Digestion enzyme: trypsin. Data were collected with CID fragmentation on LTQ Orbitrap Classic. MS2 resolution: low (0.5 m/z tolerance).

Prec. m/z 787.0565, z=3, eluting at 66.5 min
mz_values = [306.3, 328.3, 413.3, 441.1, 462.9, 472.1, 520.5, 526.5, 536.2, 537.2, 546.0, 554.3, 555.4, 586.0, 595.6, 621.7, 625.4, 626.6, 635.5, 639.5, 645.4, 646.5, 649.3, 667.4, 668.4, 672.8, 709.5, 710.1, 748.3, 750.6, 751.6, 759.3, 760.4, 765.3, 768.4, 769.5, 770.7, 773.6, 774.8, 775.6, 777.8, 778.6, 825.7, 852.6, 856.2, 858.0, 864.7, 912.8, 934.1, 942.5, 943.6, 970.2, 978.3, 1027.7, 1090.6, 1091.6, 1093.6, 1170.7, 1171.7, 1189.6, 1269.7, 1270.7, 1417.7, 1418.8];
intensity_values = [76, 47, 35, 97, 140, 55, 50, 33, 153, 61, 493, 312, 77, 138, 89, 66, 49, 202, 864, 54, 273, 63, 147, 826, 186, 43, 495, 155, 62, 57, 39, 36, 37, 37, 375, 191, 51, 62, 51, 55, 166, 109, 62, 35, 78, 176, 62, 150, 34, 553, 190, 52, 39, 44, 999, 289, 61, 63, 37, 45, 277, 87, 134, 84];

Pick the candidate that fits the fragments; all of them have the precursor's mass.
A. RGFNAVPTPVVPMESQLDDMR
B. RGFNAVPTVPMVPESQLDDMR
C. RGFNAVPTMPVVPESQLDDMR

Selected: B, RGFNAVPTVPMVPESQLDDMR.

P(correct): 0.99
What each peak is: y2 306.3; y4 536.2; y5 649.3; y9 1090.6; y9^2 546.0; y10 1189.6; y10^2 595.6; y12 1417.7; y12^2 709.5; y15^2 858.0; b6 645.4; b9 942.5; b10^2 520.5; b11 1170.7; b11^2 586.0; b12 1269.7; b12^2 635.5; b16^2 856.2; b17^2 912.8; b18^2 970.2; b19^2 1027.7; y6-NH3 760.4; y17-H2O^2 934.1; b9-H2O^2 462.9; b12-H2O^2 626.6; y4 M+1 537.2; b6 M+1 646.5; b9 M+1 943.6; y9 M+1 1091.6; b11 M+1 1171.7; b12 M+1 1270.7; y12 M+1 1418.8